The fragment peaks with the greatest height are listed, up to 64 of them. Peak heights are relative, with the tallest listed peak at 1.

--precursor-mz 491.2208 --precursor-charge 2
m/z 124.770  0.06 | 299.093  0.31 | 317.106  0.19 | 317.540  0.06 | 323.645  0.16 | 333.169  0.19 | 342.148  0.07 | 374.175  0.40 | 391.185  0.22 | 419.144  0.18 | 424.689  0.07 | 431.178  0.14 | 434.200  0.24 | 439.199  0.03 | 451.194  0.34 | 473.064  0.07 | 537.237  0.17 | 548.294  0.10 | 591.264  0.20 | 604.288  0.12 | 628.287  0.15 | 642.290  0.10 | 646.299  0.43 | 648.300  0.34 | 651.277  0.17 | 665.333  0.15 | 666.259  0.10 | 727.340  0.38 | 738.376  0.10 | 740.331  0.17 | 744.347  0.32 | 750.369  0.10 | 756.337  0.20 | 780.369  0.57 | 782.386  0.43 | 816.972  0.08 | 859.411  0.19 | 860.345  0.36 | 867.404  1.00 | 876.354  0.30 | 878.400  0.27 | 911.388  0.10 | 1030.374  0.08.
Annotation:
374.175 → y3
537.237 → y4
665.333 → y5
333.169 → y5 2+
780.369 → y6
867.404 → y7
434.200 → y7 2+
317.106 → b3
648.300 → y5-NH3
299.093 → b3-H2O
What it could be:
  NSDKYFHA 98%
Modified residues: none; Monoisotopic mass: 980.4352 Da; Order not shown by the fragments: F6-A8

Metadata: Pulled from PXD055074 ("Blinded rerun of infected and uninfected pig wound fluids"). Sample source (organism): Sus scrofa domesticus. Sample conditions: material: wound fluid from dressing; time: 24 hours post infection (day 1); extract: endogenous peptides (30 kDa filtrate). The enzyme used for digestion was trypsin. Instrument | timsTOF HT.